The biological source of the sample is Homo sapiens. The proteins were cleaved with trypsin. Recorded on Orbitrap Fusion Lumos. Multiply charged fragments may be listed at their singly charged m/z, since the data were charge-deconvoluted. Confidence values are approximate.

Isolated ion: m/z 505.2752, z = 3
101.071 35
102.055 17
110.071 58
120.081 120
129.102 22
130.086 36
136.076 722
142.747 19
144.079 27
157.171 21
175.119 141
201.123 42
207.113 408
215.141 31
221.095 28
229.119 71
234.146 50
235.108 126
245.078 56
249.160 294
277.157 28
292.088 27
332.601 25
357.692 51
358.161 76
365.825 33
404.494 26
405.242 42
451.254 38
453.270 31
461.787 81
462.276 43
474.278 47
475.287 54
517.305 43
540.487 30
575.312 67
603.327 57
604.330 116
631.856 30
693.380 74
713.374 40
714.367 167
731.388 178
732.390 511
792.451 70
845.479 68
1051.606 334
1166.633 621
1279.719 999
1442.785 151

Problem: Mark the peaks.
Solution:
175.119 y1+
405.242 y6++
461.787 y7++
1051.606 y8+
1166.633 y9+
1279.719 y10+
1442.785 y11+
235.108 b2+
451.254 y3-NH3+
693.380 y5-NH3+
792.451 y6-NH3+
453.270 y7-NH3++
517.305 y8-H2O++
575.312 y9-NH3++
207.113 a2+
201.123 int LD-CO
229.119 int LD
245.078 int DE
249.160 int YL-CO
277.157 int YL
358.161 int LDE
102.055 immonium E
110.071 immonium H
136.076 immonium Y

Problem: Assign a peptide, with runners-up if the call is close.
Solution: AYLDELVELHRR, 99%

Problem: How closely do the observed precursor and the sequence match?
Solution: Using the theoretical m/z of 505.2756, one obtains an error of -0.7 ppm.

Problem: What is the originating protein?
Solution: Protein AF-9 (MLLT3, P42568), residues 502 to 513.

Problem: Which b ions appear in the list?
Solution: b2.

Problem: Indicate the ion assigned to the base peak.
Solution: m/z 1279.719 corresponds to y10+, i.e. the last 10 residues (LDELVELHRR), charge 1+.